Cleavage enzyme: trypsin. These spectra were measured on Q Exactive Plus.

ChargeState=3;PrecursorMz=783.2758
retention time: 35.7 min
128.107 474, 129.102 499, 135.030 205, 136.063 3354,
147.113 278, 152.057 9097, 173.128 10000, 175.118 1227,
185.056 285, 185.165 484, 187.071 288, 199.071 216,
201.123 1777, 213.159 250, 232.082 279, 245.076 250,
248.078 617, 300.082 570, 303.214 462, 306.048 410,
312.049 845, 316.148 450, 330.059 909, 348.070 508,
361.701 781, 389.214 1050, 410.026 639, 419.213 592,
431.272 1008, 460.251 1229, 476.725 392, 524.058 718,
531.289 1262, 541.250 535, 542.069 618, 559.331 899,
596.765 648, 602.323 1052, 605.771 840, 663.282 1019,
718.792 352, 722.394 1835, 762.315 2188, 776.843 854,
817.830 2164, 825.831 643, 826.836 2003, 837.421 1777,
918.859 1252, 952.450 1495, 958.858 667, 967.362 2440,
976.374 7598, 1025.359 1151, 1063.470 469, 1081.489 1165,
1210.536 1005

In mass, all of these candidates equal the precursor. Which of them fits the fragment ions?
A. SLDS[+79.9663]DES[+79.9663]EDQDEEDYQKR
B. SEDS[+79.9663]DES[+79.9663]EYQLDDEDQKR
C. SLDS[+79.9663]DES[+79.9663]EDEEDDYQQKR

It is C, SLDS[+79.9663]DES[+79.9663]EDEEDDYQQKR. The number of matched b and y ions is 8 for A, 3 for B and 17 for C.

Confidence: 99%
Assigned peaks: 173.128 [a2]; 175.118 [y1]; 201.123 [b2]; 245.076 [int(DE)]; 303.214 [y2]; 316.148 [b3]; 361.701 [y5++]; 419.213 [y6++]; 431.272 [y3]; 476.725 [y7++]; 541.250 [y8++]; 559.331 [y4]; 596.765 [y9-H2O++]; 605.771 [y9++]; 663.282 [y10++]; 718.792 [y11-H2O++]; 722.394 [y5]; 762.315 [y12-H3PO4++]; 826.836 [y13-H3PO4++]; 837.421 [y6]; 952.450 [y7]; 1025.359 [y16-H3PO4++]; 1063.470 [y8-H2O]; 1081.489 [y8]; 1210.536 [y9]